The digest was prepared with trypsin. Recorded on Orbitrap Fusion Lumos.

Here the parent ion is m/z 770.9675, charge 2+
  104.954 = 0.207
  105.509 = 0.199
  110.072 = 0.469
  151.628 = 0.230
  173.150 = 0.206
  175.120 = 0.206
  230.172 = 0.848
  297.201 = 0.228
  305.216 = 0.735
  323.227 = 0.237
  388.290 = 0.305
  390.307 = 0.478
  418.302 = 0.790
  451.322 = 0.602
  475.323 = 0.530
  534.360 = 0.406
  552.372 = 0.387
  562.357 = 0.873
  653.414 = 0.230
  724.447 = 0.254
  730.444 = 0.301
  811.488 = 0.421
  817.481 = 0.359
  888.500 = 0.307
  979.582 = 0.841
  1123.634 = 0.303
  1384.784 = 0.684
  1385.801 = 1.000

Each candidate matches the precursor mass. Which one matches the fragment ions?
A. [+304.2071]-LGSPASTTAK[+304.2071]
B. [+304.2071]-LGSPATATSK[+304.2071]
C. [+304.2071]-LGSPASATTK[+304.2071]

Select C ([+304.2071]-LGSPASATTK[+304.2071]). The b and y ions that match come to 10 for A, 8 for B and 12 for C.

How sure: 0.99
Peaks accounted for: 451.322 = y1+; 552.372 = y2+; 653.414 = y3+; 724.447 = y4+; 811.488 = y5+; 979.582 = y7+; 1123.634 = y9+; 418.302 = b1+; 475.323 = b2+; 562.357 = b3+; 730.444 = b5+; 817.481 = b6+; 390.307 = a1+; 534.360 = a3+; 305.216 = tag ion